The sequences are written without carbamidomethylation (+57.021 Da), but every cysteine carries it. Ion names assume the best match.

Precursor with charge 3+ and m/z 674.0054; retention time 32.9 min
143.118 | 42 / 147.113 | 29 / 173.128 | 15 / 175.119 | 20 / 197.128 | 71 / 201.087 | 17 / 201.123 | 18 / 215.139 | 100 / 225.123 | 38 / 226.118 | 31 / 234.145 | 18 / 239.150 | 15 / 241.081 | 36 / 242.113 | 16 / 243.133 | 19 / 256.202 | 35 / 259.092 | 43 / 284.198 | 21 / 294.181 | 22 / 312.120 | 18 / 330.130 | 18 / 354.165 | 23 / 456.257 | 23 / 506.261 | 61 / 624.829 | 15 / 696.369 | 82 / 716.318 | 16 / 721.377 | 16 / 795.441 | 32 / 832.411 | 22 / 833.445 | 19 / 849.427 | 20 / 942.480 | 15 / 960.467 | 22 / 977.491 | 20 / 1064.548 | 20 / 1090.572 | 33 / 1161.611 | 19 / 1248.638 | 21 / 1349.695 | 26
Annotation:
m/z 147.113: y1 +K
m/z 234.145: y2 +S
m/z 721.377: y6
m/z 849.427: y7 +Q
m/z 977.491: y8 +Q
m/z 1090.572: y9 +L
m/z 1161.611: y10 +A
m/z 1248.638: y11 +S
m/z 624.829: y11(2+)
m/z 1349.695: y12 +T
m/z 243.133: b2 +EL
m/z 832.411: y7-17
m/z 960.467: y8-17
m/z 225.123: b2-18
m/z 354.165: b3-18
m/z 215.139: a2
m/z 312.120: int EEA-18
m/z 330.130: int EEA
Sequence: ELEEAVTSALQQETEKSK [99%]
Precursor error: -3.2 ppm
Bonds covered: 10 of 17
Organism: Homo sapiens
Order taken from the database: E1-L2, E3-V6, E13-K16

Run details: Sample organism: Homo sapiens. Sample conditions: material: lung tissue; clinical group: adjacent non-tumor lung; method: label-free LC-MS/MS, Q Exactive, basic reversed-phase fractionation; fraction: bRPLC fraction 08. The digest was prepared with trypsin. Fragmentation: HCD.